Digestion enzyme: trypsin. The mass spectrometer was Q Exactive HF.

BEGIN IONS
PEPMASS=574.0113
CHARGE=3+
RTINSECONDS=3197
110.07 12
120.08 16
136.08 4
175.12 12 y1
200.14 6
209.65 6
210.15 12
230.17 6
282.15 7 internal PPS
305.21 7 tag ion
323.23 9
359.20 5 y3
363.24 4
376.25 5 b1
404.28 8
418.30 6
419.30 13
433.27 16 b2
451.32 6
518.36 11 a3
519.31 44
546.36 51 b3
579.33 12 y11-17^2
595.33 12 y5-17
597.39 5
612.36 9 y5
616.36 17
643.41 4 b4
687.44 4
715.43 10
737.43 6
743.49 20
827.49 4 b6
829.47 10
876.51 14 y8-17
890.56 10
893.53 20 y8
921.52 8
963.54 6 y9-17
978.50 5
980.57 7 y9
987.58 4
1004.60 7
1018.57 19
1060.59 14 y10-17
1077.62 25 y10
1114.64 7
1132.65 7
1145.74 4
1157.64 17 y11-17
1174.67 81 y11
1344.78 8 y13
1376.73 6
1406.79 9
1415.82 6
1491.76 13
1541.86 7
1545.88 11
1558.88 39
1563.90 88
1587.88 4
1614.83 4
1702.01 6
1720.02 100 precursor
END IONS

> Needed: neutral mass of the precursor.
1719.012 Da, where the mass equals 3 times (m/z − 1.00728).

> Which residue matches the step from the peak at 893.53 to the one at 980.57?
A residue mass of 87.03, that of serine (S), matches the observed gap of 87.04.

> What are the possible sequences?
(tmtpro)-AGLPPSPALPRPSR
Conf.: 0.99

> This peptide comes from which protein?
Synaptopodin (Synpo, Q9Z327), residues 851 to 864.